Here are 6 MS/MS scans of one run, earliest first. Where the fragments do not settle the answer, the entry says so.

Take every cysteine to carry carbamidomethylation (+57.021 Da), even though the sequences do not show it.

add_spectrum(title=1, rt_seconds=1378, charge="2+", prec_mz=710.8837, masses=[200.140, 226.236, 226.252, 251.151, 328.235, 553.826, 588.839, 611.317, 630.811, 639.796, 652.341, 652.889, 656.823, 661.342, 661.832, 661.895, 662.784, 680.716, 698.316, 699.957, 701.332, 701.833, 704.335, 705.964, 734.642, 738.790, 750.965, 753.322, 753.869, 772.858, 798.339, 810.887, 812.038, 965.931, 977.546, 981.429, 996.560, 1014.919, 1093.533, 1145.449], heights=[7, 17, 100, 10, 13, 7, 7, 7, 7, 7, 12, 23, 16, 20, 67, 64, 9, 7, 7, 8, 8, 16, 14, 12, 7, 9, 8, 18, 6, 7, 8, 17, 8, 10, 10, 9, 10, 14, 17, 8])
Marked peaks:
- 698.316: y6+
- 1093.533: y10+
- 611.317: y11++ +K
- 200.140: b2+ +KA
- 328.235: b3+ +K
- 588.839: b12-H3PO4++
- 661.895: precursor-H3PO4++
Likeliest peptide: KAKPALNPTS[Phospho]SVK
Confidence: low
Lower-ranked matches: KAKPALNPTSS[Phospho]VK, very low; KAKPALNPT[Phospho]SSVK, very low

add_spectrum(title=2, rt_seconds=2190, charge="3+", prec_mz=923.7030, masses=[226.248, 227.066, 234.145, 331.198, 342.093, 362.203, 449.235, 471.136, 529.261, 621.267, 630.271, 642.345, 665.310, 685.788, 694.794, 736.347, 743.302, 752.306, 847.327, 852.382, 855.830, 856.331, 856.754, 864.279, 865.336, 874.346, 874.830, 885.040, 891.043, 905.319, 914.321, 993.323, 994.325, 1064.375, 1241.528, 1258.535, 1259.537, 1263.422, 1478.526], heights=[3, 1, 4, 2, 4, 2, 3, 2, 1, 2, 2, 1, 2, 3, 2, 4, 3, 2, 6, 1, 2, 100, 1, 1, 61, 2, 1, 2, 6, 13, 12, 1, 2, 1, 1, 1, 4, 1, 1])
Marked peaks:
- 234.145: y2+ +SK
- 331.198: y3+ +P
- 1064.375: y18++
- 529.261: b5+
- 642.345: b6+ +I
- 891.043: precursor-H3PO4+++
Likeliest peptide: GKEDVITGEEEEKEEES[Phospho]ADSS[Phospho]PSK
Confidence: very low
Lower-ranked matches: GKEDVITGEEEEKEEESADS[Phospho]S[Phospho]PSK, very low; GKEDVITGEEEEKEEES[Phospho]ADS[Phospho]SPSK, very low; GKEDVIT[Phospho]GEEEEKEEESADSS[Phospho]PSK, very low

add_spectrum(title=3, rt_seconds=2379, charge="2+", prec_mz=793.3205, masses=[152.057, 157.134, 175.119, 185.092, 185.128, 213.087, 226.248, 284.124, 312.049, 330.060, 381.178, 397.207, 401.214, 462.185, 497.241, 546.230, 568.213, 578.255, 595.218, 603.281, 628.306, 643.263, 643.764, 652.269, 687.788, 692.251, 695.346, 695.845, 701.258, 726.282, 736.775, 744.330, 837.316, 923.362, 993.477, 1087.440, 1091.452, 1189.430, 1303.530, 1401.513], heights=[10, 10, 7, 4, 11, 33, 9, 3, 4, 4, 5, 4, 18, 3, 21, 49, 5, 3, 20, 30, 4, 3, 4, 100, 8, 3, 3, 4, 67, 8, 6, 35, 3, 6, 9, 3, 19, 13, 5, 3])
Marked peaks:
- 175.119: y1+ +R
- 401.214: y3+ +PE
- 568.213: y4+ +S[Phospho]
- 726.282: y6+ +SA
- 1189.430: y10+
- 595.218: y10++
- 1401.513: y12+ +PD
- 701.258: y12++
- 736.775: y13++ +A
- 185.128: b2+ +LA
- 397.207: b4+ +PD
- 628.306: y6-H3PO4+
- 837.316: y7-NH3+
- 923.362: y8-H3PO4+
- 462.185: y8-H3PO4++
- 1091.452: y10-H3PO4+
- 546.230: y10-H3PO4++
- 1303.530: y12-H3PO4+
- 652.269: y12-H3PO4++
- 692.251: y12-H2O++
- 687.788: y13-H3PO4++
- 1087.440: b11-H3PO4+
- 157.134: a2+
- 744.330: precursor-H3PO4++
- 185.092: int. PD-CO
- 213.087: int. PD
- 284.124: int. APD
- 381.178: int. APDP
Likeliest peptide: LAPDPAS[Phospho]QSAS[Phospho]PER
Confidence: very high

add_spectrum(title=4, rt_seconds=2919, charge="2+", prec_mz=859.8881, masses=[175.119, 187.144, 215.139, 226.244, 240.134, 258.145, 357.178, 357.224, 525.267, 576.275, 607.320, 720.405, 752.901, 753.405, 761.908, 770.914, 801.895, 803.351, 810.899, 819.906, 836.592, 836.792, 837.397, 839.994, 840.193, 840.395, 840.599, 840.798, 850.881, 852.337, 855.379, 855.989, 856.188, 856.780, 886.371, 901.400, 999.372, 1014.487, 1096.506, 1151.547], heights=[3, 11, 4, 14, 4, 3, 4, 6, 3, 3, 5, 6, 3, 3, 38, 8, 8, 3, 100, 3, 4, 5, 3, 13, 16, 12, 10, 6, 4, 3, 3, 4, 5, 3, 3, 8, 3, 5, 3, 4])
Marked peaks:
- 175.119: y1+ +R
- 999.372: y9+
- 803.351: y14++
- 357.178: b3+ +LEN
- 607.320: b5+ +IH
- 720.405: b6+ +I
- 901.400: y9-H3PO4+
- 1014.487: y10-H3PO4+
- 1151.547: y11-H3PO4+
- 576.275: y11-H3PO4++
- 215.139: a2+
- 810.899: precursor-H3PO4++
- 850.881: precursor-H2O++
Likeliest peptide: LENIHIAES[Phospho]GPSESR
Confidence: low
Lower-ranked matches: LENIHIAESGPS[Phospho]ESR, very low; LENIHIAESGPSES[Phospho]R, very low

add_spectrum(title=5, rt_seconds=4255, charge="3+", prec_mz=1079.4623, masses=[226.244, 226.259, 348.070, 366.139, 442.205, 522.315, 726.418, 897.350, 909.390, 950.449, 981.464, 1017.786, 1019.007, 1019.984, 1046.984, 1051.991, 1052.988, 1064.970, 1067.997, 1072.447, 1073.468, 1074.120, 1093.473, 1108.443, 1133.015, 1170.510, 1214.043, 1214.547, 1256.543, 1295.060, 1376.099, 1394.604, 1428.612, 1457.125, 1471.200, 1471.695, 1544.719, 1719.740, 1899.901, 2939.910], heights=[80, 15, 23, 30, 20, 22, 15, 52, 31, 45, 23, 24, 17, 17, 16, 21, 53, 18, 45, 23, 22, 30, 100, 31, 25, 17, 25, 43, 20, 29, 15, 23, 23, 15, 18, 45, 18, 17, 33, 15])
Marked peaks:
- 909.390: y7+
- 1093.473: y9+ +PS
- 1256.543: y10+ +Y
- 1064.970: y18++
- 1170.510: y20++ +PN
- 897.350: b7+
- 1108.443: b9+ +PN
- 1072.447: b18++
- 442.205: b4-H3PO4+
Likeliest peptide: DRTS[Phospho]PPYPNPNAQYQGNYPSPYQDCAR
Confidence: low
Lower-ranked matches: DRTSPPY[Phospho]PNPNAQYQGNYPSPYQDCAR, very low

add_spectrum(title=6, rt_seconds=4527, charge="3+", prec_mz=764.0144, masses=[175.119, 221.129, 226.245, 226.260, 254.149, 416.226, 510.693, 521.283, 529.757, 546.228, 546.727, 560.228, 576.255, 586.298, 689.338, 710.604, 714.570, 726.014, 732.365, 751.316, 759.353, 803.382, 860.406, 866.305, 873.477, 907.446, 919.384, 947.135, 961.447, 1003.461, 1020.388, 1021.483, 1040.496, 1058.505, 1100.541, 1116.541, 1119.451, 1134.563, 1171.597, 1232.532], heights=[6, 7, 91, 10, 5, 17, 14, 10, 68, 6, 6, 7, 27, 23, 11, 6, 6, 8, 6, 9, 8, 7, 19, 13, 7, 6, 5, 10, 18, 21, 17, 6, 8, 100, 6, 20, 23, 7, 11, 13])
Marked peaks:
- 175.119: y1+ +R
- 416.226: y4+ +PSG
- 576.255: y5+ +C
- 689.338: y6+ +I
- 803.382: y7+ +N
- 860.406: y8+ +G
- 961.447: y9+ +T
- 1058.505: y10+ +P
- 529.757: y10++
- 1171.597: y11+ +L
- 586.298: y11++
- 866.305: b10+
- 1020.388: b12+ +PG
- 1119.451: b13+ +V
- 1232.532: b14+ +L
- 1040.496: y10-H2O+
- 1134.563: b14-H3PO4+
- 254.149: int. PGV
Likeliest peptide: GGGSGATS[Phospho]PNPGVLPTGNICPSGR
Confidence: moderate
Lower-ranked matches: GGGS[Phospho]GATSPNPGVLPTGNICPSGR, very low; GGGSGAT[Phospho]SPNPGVLPTGNICPSGR, very low

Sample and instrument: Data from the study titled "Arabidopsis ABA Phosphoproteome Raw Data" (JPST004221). The sample is from Arabidopsis thaliana. Sample conditions: strain: Col-0; genotype: wild type; material: shoot; treatment: abscisic acid (ABA); dose: 50 µM; time: 90 min; extract: phosphopeptide enrichment (HAMMOC). Digestion of the proteins employed trypsin. How were the spectra acquired? On Q Exactive, using HCD.